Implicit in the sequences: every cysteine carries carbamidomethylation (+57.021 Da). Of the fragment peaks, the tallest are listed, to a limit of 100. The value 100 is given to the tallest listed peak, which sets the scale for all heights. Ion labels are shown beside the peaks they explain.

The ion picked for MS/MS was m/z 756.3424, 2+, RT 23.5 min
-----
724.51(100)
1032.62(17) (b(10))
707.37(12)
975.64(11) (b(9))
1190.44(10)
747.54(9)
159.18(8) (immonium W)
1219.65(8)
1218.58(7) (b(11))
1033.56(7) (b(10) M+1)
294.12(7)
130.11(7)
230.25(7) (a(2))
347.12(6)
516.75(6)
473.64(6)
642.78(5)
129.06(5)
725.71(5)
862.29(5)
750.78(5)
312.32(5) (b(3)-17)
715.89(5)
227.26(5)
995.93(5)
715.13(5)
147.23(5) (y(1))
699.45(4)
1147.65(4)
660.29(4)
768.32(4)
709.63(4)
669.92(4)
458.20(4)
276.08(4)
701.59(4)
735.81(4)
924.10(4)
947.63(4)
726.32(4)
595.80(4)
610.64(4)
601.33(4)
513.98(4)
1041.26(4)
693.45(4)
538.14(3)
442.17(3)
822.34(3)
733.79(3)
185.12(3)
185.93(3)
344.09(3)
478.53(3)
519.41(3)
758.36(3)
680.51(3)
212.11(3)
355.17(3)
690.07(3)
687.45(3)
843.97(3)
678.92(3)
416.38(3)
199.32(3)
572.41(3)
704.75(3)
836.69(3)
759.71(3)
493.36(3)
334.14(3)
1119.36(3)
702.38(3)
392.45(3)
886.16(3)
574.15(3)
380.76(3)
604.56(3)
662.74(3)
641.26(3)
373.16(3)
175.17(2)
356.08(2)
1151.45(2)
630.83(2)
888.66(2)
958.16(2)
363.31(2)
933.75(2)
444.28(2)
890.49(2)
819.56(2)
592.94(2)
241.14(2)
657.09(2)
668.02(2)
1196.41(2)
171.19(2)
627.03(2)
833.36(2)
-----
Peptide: TRAETMGPMGWM(ox)K (prob. 0.99)
Theoretical neutral mass: 1510.6731 Da; Share of listed intensity explained: 13%; Bonds covered: 4 of 12; Protein match: Protein POLR1D, isoform 2 (POLR1D, P0DPB5); Residues: 24-36; Protein's organism: Homo sapiens; Measured neutral mass: 1510.670 Da

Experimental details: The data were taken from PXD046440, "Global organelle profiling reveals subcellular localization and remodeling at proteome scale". The study's record names Homo sapiens and Human coronavirus OC43. The study maps the subcellular location of human proteins by immuno-capture of organelles and subcellular structures from HEK293 cells carrying CRISPR-introduced endogenous tags, followed by mass spectrometry. It also profiles how protein localization changes after infection with coronavirus OC43. A centrifugation-based nuclear/organelle/cytosol fractionation complements the immunoprecipitations. Experimental condition: strain: HEK293; material: cells. The digestion used trypsin. Instrument: Orbitrap Fusion Lumos; fragmentation: HCD. Fragment m/z values are accurate only to about 0.5.